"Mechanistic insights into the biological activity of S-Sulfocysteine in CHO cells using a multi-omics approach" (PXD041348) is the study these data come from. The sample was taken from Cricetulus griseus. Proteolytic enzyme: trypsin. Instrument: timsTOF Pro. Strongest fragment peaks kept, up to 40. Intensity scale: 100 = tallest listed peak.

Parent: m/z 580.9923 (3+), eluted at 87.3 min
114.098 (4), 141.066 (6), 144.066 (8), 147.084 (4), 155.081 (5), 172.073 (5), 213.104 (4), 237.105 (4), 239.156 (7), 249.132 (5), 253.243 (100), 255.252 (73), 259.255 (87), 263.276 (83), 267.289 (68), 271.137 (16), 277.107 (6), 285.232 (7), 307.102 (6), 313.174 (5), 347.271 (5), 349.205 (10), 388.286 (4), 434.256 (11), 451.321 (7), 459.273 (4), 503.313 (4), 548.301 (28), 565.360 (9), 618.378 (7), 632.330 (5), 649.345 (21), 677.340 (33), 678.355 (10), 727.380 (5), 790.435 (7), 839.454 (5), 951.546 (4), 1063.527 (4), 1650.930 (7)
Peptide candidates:
* [TMTpro]-ENELSEGLNK[TMTpro], probability 99%
Formula: C62[13C]14H127N15[15N]4O26
Monoisotopic mass: 1739.9551 Da
Precursor error: -0.0 ppm
Backbone bonds with an ion: 7 of 9
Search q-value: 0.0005
Source protein: TBC1 domain family member 31 (LOC103158824, A0A9J7K1R5)
Residues: 403-412
Peak assignments: 677.340 -> b3 | 548.301 -> b2 | 649.345 -> a3 | 434.256 -> b1 | 565.360 -> y2 | 790.435 -> b4 | 451.321 -> y1 | 951.546 -> y6 | 1063.527 -> b7